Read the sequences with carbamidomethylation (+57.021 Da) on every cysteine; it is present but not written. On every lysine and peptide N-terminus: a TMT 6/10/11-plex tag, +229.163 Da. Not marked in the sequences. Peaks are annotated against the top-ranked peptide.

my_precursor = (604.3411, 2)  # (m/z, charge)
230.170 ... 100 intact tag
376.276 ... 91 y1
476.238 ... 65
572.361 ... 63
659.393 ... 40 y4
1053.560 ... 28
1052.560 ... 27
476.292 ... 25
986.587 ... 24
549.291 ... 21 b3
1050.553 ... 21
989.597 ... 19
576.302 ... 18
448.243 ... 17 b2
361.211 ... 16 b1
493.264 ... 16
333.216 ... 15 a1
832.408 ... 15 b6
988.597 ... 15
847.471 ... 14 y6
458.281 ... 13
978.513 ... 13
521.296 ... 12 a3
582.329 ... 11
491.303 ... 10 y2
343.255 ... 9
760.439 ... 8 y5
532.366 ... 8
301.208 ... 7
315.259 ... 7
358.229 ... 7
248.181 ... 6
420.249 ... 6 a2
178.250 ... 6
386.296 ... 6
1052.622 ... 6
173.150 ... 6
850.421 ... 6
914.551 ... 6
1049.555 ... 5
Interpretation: MSTPADK
Posterior probability: 99%
Runners-up: none close
Precursor error: -0.6 ppm
Bond coverage: 5 of 6
Measured neutral mass: 1206.668 Da

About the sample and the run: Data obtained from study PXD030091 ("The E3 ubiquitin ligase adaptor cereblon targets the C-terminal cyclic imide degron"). Organisms in this study: Homo sapiens and Bos taurus. The sample: strain: HEK293T; material: cells. The peptides result from digestion with trypsin. Acquired on Orbitrap Fusion Lumos with HCD.